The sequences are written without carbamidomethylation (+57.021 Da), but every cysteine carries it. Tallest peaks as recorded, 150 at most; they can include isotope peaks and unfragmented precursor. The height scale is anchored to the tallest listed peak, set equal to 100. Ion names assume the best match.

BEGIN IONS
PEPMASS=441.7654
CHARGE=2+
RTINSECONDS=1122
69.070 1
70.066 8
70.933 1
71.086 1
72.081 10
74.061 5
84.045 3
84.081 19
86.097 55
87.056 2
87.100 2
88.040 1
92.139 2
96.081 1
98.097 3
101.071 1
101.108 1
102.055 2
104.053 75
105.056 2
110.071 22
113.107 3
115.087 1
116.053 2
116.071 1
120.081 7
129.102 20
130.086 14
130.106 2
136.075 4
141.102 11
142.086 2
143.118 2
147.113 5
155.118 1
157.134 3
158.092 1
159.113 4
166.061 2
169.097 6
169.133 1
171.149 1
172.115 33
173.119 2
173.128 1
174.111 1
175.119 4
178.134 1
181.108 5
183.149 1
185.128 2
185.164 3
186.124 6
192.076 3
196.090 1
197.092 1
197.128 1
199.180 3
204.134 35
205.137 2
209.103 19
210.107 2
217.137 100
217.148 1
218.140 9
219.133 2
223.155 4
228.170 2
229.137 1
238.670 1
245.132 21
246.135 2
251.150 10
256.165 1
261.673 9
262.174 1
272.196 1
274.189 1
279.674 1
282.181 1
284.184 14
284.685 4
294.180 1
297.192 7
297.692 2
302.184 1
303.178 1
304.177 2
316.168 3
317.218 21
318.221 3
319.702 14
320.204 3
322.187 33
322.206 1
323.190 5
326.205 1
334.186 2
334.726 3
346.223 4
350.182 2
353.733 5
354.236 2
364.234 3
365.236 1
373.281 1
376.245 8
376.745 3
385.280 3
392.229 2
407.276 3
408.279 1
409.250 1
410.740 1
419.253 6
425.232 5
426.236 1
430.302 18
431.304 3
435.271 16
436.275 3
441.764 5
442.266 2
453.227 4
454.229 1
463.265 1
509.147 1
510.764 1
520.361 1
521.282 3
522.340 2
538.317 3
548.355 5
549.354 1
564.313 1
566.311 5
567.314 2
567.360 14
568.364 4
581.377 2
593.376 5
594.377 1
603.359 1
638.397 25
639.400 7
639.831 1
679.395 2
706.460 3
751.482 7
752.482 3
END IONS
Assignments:
m/z 147.113: y(1)
m/z 204.134: y(2)
m/z 317.218: y(3)
m/z 392.229: y(6)²⁺
m/z 566.311: b(4)
m/z 679.395: b(5)
m/z 129.102: y(1)-H2O
m/z 130.086: y(1)-NH3
m/z 186.124: y(2)-H2O
m/z 603.359: y(5)-NH3
m/z 302.184: y(5)-NH3²⁺
m/z 245.132: b(2)-H2O
m/z 538.317: a(4)
m/z 441.764: precursor²⁺
m/z 72.081: immonium V
m/z 84.081: immonium K-NH3
m/z 86.097: immonium L/I
m/z 101.108: immonium K
m/z 120.081: immonium F
m/z 136.075: immonium Y
m/z 87.100: immonium L/I 13C
m/z 130.106: y(1)-H2O 13C
m/z 205.137: y(2) 13C
m/z 246.135: b(2)-H2O 13C
m/z 318.221: y(3) 13C
m/z 442.266: precursor²⁺ 13C
m/z 567.314: b(4) 13C
Candidate sequences: {"VYRFIGK": "90%"}
PTMs: none
Calculated mass: 881.5123 Da
Error: +4.4 ppm
Intensity explained: 27%
Bond coverage: 4 of 6
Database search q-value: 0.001
Protein: Uncharacterized protein (ROSINTL182_06556, C7G9H7)
Residues: 25-31
Observed mass: 881.516 Da
Residues the ladder does not order: Y2-F4

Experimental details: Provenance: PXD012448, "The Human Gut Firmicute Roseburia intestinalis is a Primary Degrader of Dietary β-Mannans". Sample from Roseburia intestinalis L1-82. Recorded for this sample: strain: L1-82; genome: PRJNA30005; medium: YCFA with 0.5% glucose; time: mid-exponential phase. Protease for the digest: trypsin. Spectra from Q Exactive, fragmentation method HCD.